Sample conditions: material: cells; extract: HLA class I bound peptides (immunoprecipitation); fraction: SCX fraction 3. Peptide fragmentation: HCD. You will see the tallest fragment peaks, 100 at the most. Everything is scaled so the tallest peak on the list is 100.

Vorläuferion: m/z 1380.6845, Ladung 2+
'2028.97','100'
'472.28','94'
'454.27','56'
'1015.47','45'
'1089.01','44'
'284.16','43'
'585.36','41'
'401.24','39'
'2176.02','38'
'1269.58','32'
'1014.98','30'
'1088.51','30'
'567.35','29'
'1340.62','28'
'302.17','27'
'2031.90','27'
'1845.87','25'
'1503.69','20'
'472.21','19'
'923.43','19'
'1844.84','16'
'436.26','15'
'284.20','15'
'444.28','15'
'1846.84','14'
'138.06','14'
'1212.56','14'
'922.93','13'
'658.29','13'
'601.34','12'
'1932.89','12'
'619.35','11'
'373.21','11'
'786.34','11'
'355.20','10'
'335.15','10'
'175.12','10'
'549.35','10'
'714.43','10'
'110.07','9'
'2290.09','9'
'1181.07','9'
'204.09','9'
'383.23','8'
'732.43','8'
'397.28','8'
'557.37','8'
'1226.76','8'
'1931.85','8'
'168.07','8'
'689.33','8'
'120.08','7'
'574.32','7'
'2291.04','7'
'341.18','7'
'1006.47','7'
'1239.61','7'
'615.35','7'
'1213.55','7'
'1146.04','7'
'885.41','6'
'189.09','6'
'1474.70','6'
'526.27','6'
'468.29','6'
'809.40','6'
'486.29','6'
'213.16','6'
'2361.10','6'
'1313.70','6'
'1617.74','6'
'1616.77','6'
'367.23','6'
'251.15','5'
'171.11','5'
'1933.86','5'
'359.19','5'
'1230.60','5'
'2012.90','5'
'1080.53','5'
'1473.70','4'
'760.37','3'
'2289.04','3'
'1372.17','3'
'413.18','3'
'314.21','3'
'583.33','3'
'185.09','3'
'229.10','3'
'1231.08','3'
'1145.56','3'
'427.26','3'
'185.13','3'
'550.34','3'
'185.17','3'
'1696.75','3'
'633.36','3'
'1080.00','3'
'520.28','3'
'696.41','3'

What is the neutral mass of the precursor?
The calculation (m/z − 1.00728) × 2 returns 2759.354 Da.

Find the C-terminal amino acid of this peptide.
R (arginine).

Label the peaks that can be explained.
y1 +R at 175.12, y2 +C(cam) at 335.15, y3 +H at 472.21, y4 +W at 658.29, y5 +Q at 786.34, y6 +V at 885.41, y9 +PTE at 1212.56, y10 +G at 1269.58, y11 +A at 1340.62, y12 +Y at 1503.69, y13 +L at 1616.77, y15 +PM at 1844.84, y15(2+) at 922.93, y17 +PS at 2028.97, y17(2+) at 1014.98, y18 +F at 2176.02, y18(2+) at 1088.51, b2 +ST at 189.09, b3 +I at 302.17, b4 +V at 401.24, b5 +A at 472.28, b6 +I at 585.36, b7 +F at 732.43, y17-NH3(2+) at 1006.47, y18-NH3(2+) at 1080.00, b3-H2O at 284.16, b4-H2O at 383.23, b5-H2O at 454.27, b6-H2O at 567.35, b7-H2O at 714.43, a5 at 444.28, a6 at 557.37, prec-NH3(2+) at 1372.17, VA internal at 171.11, PS internal at 185.09, AI internal at 185.13, IV-CO internal at 185.17, IV internal at 213.16, PM internal at 229.10, IVA internal at 284.20, TIV internal at 314.21, IVAI internal at 397.28, PSPM internal at 413.18, PSPML internal at 526.27, PSPMLY internal at 689.33, Imm-H at 110.07, Imm-F at 120.08, y15(2+) iso1 at 923.43, y17(2+) iso1 at 1015.47, y18(2+) iso1 at 1089.01

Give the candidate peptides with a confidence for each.
STIVAIFPSPMLYAGPTEVQWHC(cam)R [very strong, 99%]

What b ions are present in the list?
b2, b3, b4, b5, b6 and b7.

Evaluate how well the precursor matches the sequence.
-0.7 ppm, based on a calculated m/z of 1380.6855.

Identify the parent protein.
Bifunctional 3'-phosphoadenosine 5'-phosphosulfate synthase 2 (PAPSS2, O95340), residues 475 to 498.

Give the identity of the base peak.
The ion at m/z 2028.97 is y17, corresponding to the last 17 residues (PSPMLYAGPTEVQWHCR), charge 1+.